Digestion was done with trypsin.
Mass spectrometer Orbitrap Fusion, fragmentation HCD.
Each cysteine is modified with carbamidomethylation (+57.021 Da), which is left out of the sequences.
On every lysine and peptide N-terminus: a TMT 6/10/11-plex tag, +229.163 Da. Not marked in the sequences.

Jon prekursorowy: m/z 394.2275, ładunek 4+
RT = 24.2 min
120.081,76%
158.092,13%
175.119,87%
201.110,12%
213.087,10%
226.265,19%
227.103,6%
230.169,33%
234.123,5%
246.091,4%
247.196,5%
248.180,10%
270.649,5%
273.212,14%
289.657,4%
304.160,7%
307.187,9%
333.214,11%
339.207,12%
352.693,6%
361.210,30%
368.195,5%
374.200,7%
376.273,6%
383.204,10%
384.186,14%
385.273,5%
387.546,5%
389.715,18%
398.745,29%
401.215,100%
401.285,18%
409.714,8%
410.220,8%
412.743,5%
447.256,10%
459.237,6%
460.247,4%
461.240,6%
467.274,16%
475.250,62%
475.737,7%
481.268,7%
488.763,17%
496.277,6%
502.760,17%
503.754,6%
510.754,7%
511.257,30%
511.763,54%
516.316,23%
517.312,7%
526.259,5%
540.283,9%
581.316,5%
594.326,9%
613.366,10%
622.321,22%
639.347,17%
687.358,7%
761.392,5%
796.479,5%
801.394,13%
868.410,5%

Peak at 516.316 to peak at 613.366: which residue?
The distance between the peaks is 97.050, which fits the residue mass of proline (P), 97.053.

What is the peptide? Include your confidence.
RHPGFHPDLLR
Probability: 99%

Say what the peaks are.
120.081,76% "immonium F"
158.092,13% "y1-NH3"
175.119,87% "y1"
201.110,12% "?"
213.087,10% "?"
226.265,19% "?"
227.103,6% "?"
230.169,33% "tag ion"
234.123,5% "?"
246.091,4% "?"
247.196,5% "?"
248.180,10% "?"
270.649,5% "?"
273.212,14% "?"
289.657,4% "?"
304.160,7% "?"
307.187,9% "y5++"
333.214,11% "?"
339.207,12% "b4++"
352.693,6% "?"
361.210,30% "?"
368.195,5% "?"
374.200,7% "?"
376.273,6% "?"
383.204,10% "?"
384.186,14% "?"
385.273,5% "?"
387.546,5% "?"
389.715,18% "?"
398.745,29% "?"
401.215,100% "?"
401.285,18% "y3"
409.714,8% "?"
410.220,8% "?"
412.743,5% "b5++"
447.256,10% "?"
459.237,6% "?"
460.247,4% "?"
461.240,6% "?"
467.274,16% "?"
475.250,62% "?"
475.737,7% "?"
481.268,7% "b6++"
488.763,17% "?"
496.277,6% "?"
502.760,17% "?"
503.754,6% "?"
510.754,7% "?"
511.257,30% "?"
511.763,54% "?"
516.316,23% "y4"
517.312,7% "?"
526.259,5% "?"
540.283,9% "?"
581.316,5% "?"
594.326,9% "?"
613.366,10% "y5"
622.321,22% "?"
639.347,17% "?"
687.358,7% "?"
761.392,5% "?"
796.479,5% "?"
801.394,13% "?"
868.410,5% "?"

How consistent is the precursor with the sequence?
That is an error of -2.0 ppm, since the calculated m/z is 394.2283.